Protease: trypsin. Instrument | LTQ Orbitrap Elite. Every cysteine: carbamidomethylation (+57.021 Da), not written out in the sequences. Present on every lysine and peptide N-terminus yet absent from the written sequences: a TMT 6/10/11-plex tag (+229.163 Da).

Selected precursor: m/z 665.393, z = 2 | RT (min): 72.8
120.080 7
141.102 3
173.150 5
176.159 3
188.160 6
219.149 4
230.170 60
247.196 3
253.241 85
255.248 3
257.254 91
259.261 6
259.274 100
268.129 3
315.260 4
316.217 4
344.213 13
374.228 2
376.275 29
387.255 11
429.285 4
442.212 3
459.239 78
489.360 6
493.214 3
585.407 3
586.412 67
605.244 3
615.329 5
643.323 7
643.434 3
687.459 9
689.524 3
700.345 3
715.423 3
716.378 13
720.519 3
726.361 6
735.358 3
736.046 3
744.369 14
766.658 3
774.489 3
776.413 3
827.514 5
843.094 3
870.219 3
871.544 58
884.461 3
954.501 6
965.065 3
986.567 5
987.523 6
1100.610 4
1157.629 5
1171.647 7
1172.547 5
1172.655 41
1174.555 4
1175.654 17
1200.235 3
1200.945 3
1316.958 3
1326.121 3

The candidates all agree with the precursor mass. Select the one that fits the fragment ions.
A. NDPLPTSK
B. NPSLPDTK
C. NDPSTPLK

The peptide is NDPSTPLK (C).

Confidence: 99%
Peak assignments: 376.28 -> y1, 489.36 -> y2, 586.41 -> y3, 687.46 -> y4, 774.49 -> y5, 871.54 -> y6, 986.57 -> y7, 344.21 -> b1, 459.24 -> b2, 643.32 -> b4, 744.37 -> b5, 954.50 -> b7, 442.21 -> b2-NH3, 726.36 -> b5-H2O, 316.22 -> a1, 615.33 -> a4, 716.38 -> a5, 230.17 -> intact tag